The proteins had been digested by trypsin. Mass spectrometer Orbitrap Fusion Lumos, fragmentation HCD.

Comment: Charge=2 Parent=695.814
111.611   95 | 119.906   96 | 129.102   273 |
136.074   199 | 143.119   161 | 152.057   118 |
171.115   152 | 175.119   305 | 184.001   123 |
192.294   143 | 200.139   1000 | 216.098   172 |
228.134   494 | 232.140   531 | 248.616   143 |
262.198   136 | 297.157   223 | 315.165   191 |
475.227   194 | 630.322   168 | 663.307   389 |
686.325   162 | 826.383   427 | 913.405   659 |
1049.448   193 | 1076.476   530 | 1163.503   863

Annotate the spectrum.
y1 175.119
y2 232.140
y5 475.227
y7 663.307
y8 826.383
y9 913.405
y10 1076.476
y11 1163.503
b2 228.134
b3 315.165
b3-H2O 297.157
a2 200.139
immonium Y 136.074

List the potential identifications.
NLSYSYSTGADGR
Chance of being right: 0.99

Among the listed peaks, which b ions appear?
b2 and b3.

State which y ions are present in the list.
y1, y2, y5, y7, y8, y9, y10 and y11.

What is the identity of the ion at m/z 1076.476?
Peak m/z 1076.476 -> y10: the last 10 residues (YSYSTGADGR), charge 1+.